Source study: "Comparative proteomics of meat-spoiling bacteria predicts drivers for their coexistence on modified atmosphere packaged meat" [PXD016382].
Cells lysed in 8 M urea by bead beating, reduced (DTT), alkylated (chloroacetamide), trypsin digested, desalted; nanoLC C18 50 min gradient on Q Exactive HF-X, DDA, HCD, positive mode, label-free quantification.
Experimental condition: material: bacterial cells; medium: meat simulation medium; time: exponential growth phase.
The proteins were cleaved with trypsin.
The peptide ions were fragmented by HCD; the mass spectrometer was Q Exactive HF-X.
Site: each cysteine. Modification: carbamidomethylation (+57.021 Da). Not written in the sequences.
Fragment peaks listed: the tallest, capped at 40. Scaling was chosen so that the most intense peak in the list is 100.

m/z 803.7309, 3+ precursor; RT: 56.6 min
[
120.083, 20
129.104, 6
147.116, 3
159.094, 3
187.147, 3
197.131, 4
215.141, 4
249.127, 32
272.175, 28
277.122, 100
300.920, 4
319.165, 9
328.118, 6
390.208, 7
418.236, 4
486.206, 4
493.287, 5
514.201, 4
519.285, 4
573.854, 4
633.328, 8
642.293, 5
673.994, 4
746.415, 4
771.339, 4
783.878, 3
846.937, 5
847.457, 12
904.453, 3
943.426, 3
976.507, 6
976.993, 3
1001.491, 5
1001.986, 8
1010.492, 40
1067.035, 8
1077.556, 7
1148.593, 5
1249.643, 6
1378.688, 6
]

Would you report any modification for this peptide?
Modifications to report: none.

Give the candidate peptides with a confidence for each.
* FEIPDDWKETATETLNTVGDK (0.99)

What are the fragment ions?
| m/z | ion |
|---|---|
| 277.122 | b2 |
| 1010.492 | y18++ |
| 249.127 | a2 |
| 120.083 | immonium F |
| 847.457 | y8 |
| 319.165 | y3 |
| 1001.986 | y18-NH3++ |
| 633.328 | y6 |
| 1067.035 | y19++ |
| 390.208 | b3 |
| 1077.556 | y10 |
| 976.507 | y9 |
| 1378.688 | y13 |
| 328.118 | internal PDD |
| 1249.643 | y12 |
| 129.104 | y1-H2O |
| 846.937 | y15++ |
| 1001.491 | y18-H2O++ |
| 1148.593 | y11 |
| 642.293 | internal PDDWK |
| 673.994 | y18+++ |
| 514.201 | internal PDDW |
| 519.285 | y5 |
| 197.131 | internal TL-H2O |
| 771.339 | internal PDDWKE |
| 418.236 | y4 |
| 746.415 | y7 |
| 215.141 | internal TL |
| 187.147 | internal TL-CO |
| 147.116 | y1 |
| 159.094 | immonium W |
| 904.453 | y16++ |